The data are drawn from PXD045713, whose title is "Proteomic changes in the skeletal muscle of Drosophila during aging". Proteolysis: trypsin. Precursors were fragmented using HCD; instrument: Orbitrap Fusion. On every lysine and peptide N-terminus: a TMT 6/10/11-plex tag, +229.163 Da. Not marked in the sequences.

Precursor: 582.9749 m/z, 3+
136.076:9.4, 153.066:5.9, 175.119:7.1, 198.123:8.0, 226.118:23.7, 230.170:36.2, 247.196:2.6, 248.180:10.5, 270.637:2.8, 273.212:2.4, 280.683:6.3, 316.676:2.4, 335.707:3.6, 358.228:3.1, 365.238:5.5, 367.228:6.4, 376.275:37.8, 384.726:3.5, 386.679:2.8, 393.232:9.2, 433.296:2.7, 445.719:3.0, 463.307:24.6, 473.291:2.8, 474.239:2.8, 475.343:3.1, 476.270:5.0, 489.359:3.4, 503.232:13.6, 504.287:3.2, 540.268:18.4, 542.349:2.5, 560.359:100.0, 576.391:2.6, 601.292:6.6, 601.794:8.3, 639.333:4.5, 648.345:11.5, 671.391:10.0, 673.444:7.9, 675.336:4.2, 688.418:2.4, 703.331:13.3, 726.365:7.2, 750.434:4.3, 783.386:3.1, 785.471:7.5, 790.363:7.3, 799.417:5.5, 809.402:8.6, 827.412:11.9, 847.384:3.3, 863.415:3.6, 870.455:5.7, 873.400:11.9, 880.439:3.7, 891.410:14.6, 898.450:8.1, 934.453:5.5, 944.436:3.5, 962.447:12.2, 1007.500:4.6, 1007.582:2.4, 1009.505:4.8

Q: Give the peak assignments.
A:
376.275  y1
463.307  y2
560.359  y3
280.683  y3++
688.418  y4
785.471  y5
393.232  b1
540.268  b2
703.331  b3
790.363  b4
891.410  b5
962.447  b6
542.349  y3-H2O
671.391  y4-NH3
335.707  y4-H2O++
384.726  y5-NH3++
476.270  b2-CH4SO
639.333  b3-CH4SO
726.365  b4-CH4SO
827.412  b5-CH4SO
873.400  b5-H2O
898.450  b6-CH4SO
944.436  b6-H2O
365.238  a1
675.336  a3
863.415  a5
934.453  a6
198.123  internal PQ-CO
226.118  internal PQ
136.076  imm Y
230.170  whole tag

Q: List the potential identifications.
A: YM[Oxidation]YSTAPQPSK, almost certain, 99%

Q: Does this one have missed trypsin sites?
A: It has none.

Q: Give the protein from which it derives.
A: [Pyruvate dehydrogenase (acetyl-transferring)] kinase, mitochondrial (Pdk, P91622), residues 310 to 320.

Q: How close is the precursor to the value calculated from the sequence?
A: With a calculated m/z of 582.9761, the error comes to -2.0 ppm.